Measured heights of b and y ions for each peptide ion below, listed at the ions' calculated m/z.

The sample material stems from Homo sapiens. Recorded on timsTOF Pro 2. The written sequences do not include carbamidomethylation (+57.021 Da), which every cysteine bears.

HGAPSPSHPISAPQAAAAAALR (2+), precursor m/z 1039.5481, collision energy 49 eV
x=643.389 y=100 [y7]
x=771.353 y=77 [b8]
x=868.406 y=56 [b9]
x=1097.606 y=55 [y12]
x=981.490 y=50 [b10]
x=1139.559 y=44 [b12]
x=1307.743 y=20 [y14]

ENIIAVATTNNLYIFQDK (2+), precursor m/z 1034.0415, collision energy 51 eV
x=357.177 y=100 [b3]
x=244.093 y=70 [b2]
x=390.198 y=60 [y3]
x=1427.717 y=60 [y12]
x=537.267 y=49 [y4]
x=813.414 y=38 [y6]
x=640.366 y=37 [b6]
x=650.351 y=37 [y5]
x=1154.584 y=37 [y9]
x=711.404 y=34 [b7]
x=1040.541 y=32 [y8]
x=541.298 y=28 [b5]
x=926.498 y=25 [y7]
x=1356.679 y=23 [y11]
x=1255.632 y=11 [y10]

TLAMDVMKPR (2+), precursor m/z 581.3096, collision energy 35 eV
x=400.267 y=100 [y3]
x=876.443 y=97 [y7]
x=531.307 y=90 [y4]
x=947.480 y=68 [y8]
x=745.403 y=47 [y6]
x=630.376 y=42 [y5]

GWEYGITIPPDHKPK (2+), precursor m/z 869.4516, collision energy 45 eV
x=818.452 y=100 [y7]
x=706.320 y=36 [b6]
x=1032.584 y=32 [y9]
x=807.367 y=31 [b7]
x=593.235 y=31 [b5]
x=373.151 y=28 [b3]
x=721.399 y=28 [y6]
x=1365.753 y=25 [y12]
x=1494.738 y=20 [b13]

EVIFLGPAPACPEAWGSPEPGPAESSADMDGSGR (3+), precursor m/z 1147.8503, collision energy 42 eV
x=1420.598 y=100 [y29++]
x=1659.692 y=97 [y17]
x=640.265 y=97 [y13++]
x=830.349 y=96 [y17++]
x=717.302 y=76 [y15++]
x=1155.587 y=62 [b11]
x=982.389 y=59 [y10]
x=602.355 y=45 [b5]
x=659.376 y=38 [b6]